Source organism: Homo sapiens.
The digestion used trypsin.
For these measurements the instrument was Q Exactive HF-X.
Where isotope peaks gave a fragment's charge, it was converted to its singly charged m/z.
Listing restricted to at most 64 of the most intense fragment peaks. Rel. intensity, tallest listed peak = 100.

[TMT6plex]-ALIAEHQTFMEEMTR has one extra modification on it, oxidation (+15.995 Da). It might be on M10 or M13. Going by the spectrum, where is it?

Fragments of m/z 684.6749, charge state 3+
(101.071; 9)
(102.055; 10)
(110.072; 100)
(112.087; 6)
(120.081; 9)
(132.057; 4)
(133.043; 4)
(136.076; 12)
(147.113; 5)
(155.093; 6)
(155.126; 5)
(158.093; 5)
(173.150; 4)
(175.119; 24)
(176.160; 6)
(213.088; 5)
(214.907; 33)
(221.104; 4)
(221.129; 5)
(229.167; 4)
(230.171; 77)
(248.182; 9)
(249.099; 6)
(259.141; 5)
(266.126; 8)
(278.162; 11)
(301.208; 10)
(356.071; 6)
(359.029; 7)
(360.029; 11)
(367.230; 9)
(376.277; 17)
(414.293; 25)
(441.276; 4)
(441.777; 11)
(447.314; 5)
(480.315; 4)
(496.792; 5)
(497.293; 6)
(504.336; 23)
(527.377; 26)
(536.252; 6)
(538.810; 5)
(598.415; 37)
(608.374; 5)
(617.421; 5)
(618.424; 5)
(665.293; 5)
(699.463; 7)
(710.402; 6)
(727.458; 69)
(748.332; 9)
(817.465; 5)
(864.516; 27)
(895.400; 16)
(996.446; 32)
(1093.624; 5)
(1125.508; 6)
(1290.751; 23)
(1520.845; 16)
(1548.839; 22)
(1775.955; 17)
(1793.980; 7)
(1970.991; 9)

y4 at 536.252 and y5 at 665.293: consistent with M10, not with M13. The modification sits at M10, so the peptide is [TMT6plex]-ALIAEHQTFM[Oxidation]EEMTR.

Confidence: almost certain
Fragment matches: 101.071 [imm Q], 102.055 [imm E], 110.072 [imm H], 112.087 [imm R-NH3], 120.081 [imm F], 158.093 [y1-NH3], 175.119 [y1], 230.171 [intact tag], 259.141 [y2-NH3], 266.126 [int. HQ], 301.208 [b1], 414.293 [b2], 496.792 [b7(2+)], 527.377 [b3], 536.252 [y4], 598.415 [b4], 665.293 [y5], 699.463 [a5], 727.458 [b5], 748.332 [y6-CH4SO], 864.516 [b6], 895.400 [y7-CH4SO], 996.446 [y8-CH4SO], 1093.624 [b8]